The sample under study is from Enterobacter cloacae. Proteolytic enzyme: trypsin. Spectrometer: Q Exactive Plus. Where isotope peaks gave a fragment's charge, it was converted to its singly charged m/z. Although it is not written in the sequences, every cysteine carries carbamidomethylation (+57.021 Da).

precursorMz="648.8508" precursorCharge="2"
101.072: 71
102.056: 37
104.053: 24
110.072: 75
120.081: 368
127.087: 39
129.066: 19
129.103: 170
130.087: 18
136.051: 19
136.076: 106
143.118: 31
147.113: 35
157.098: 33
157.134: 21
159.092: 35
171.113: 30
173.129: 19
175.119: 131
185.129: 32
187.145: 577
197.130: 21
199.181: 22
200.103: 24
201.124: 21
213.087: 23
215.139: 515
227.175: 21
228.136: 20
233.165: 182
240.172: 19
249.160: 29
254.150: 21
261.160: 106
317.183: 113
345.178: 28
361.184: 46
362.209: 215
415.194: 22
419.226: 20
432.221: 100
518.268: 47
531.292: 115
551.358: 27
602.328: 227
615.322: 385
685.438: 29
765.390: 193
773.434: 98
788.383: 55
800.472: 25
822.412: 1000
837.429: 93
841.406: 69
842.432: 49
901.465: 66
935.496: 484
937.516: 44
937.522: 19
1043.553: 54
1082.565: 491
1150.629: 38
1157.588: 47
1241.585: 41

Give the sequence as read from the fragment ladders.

The precursor has m/z 648.8508 and charge 2+, which gives a neutral mass of 1295.687 Da.

y series, C-terminal end first, starting from the mass of water plus a proton (19.018):
y1 175.119: +156.101 = R
y(n) 361.184: +186.065 = a gap, perhaps W, or A + D, or E + G
y(n) 432.221: +71.037 = A
y(n) 531.292: +99.071 = V
y(n) 602.328: +71.036 = A
y(n) 765.390: +163.062 = Y
y(n) 822.412: +57.022 = G
y(n) 935.496: +113.084 = L/I
y(n) 1082.565: +147.069 = F
Difference between MH+ and the last y ion: 214.13 = a gap, perhaps L/I + T

b series, read from the N-terminus, starting from a proton (1.007):
b2 215.139: +214.132 = a gap, perhaps L/I + T
b3 362.209: +147.070 = F

What the steps support is [gap 214.132]FLGYAVA[gap 186.065]R; they leave the rest open. Any L could be I.

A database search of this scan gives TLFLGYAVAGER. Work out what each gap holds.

TL weighs 214.132, for the gap of 214.132.
GE weighs 186.064, for the gap of 186.065.
Its calculated mass is 1295.687 Da, and the precursor gives 1295.687.

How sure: almost certain
Ion assignments:
| m/z | ion |
|---|---|
| 101.072 | int AG-CO |
| 102.056 | imm E |
| 120.081 | imm F |
| 129.066 | int AG |
| 136.076 | imm Y |
| 143.118 | int LG-CO |
| 171.113 | int LG |
| 175.119 | y1 |
| 187.145 | a2 |
| 197.130 | b2-H2O |
| 215.139 | b2 |
| 228.136 | int VAG |
| 233.165 | int LF-CO |
| 261.160 | int LF |
| 361.184 | y3 |
| 362.209 | b3 |
| 415.194 | y4-NH3 |
| 432.221 | y4 |
| 531.292 | y5 |
| 602.328 | y6 |
| 765.390 | y7 |
| 822.412 | y8 |
| 935.496 | y9 |
| 1082.565 | y10 |